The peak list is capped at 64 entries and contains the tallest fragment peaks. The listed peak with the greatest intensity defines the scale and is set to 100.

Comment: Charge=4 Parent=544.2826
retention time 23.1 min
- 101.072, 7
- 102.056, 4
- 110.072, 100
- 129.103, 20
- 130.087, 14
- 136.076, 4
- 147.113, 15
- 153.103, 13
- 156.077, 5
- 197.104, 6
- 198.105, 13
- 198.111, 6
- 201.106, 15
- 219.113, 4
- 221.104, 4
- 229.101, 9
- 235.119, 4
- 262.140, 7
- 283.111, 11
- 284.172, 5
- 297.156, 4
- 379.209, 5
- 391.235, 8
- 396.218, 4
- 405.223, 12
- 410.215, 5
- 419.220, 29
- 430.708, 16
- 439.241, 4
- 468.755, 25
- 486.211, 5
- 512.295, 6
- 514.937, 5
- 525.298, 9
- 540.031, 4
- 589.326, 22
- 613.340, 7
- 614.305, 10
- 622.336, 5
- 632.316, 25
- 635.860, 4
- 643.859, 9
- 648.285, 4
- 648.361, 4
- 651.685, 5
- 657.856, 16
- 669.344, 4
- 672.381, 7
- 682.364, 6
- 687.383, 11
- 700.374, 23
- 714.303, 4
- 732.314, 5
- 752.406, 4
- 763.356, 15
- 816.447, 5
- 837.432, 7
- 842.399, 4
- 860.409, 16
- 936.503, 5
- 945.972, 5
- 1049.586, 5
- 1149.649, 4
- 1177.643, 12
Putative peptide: GRINATSHVIQHPMYGAGHK
Assignment confidence: secure, 99%
Modifications: none
Protein match: Dual E2 ubiquitin-conjugating enzyme/E3 ubiquitin-protein ligase BIRC6 (BIRC6, Q9NR09)
Residues: 3835-3854
Protein's organism: Homo sapiens
Neutral mass: 2173.101 Da
Interpreted peaks: 147.113: y1+ +K; 284.172: y2+ +H; 632.316: y6+; 763.356: y7+ +M; 860.409: y8+ +P; 430.708: y8++; 669.344: y12++; 512.295: b5+; 613.340: b6+ +T; 700.374: b7+ +S; 837.432: b8+ +H; 419.220: b8++; 936.503: b9+ +V; 468.755: b9++; 1049.586: b10+ +I; 525.298: b10++; 1177.643: b11+ +Q; 589.326: b11++; 657.856: b12++ +H; 514.937: b14+++ +PM; 945.972: b18++; 129.103: y1-H2O+; 130.087: y1-NH3+; 198.105: y4-NH3++; 197.104: b2-NH3+; 682.364: b7-H2O+; 410.215: b8-H2O++; 672.381: a7+; 1149.649: a11+; 540.031: p-NH3++++; 201.106: int(PM-CO); 229.101: int(PM); 235.119: int(HP); 379.209: int(IQH); 101.072: Imm-Q; 110.072: Imm-H; 136.076: Imm-Y

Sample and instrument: The sample originates from Homo sapiens. Conditions of this sample: strain: HEK293; material: cells; fraction: 07. Peptides were generated by digestion with trypsin. Fragmentation: HCD.